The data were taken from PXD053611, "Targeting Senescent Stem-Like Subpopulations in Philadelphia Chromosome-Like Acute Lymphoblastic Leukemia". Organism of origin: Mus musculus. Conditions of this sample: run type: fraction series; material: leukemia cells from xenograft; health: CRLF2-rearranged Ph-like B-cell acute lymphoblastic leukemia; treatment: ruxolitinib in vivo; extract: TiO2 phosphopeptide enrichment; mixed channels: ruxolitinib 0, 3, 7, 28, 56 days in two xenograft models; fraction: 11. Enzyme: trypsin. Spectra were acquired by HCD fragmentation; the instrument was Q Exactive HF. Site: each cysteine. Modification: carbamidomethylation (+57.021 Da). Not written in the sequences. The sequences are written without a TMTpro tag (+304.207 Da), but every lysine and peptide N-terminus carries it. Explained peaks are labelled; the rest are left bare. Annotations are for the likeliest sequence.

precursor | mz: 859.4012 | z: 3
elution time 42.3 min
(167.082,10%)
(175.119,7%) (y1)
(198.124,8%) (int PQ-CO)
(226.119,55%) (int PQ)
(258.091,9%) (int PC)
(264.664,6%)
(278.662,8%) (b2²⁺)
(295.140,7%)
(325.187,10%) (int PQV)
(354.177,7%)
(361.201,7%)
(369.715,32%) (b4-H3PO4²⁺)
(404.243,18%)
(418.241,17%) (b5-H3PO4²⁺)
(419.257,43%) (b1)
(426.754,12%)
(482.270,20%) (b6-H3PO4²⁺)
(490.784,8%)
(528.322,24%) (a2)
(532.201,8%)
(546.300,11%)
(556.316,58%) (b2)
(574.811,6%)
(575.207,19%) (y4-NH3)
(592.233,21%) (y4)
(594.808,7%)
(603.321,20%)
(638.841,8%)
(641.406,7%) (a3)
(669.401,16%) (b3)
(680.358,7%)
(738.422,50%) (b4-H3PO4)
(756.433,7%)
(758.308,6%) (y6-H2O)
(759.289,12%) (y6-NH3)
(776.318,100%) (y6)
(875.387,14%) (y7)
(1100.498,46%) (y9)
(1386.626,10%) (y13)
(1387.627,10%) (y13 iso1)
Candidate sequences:
1) NHLS[Phospho]PQEGGATPQVPSPCCR | 90%
Molecular formula: C97[13C]7H168N31[15N]2O37PS2
Theoretical neutral mass: 2575.1633 Da
Explained intensity: 80%
Backbone bonds with an ion: 9 of 19
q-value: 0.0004
Organism: Mus musculus
Observed mass: 2575.182 Da
Order taken from the database: S4-E7, G8-T11, P12-Q13, P15-S16, P17-C19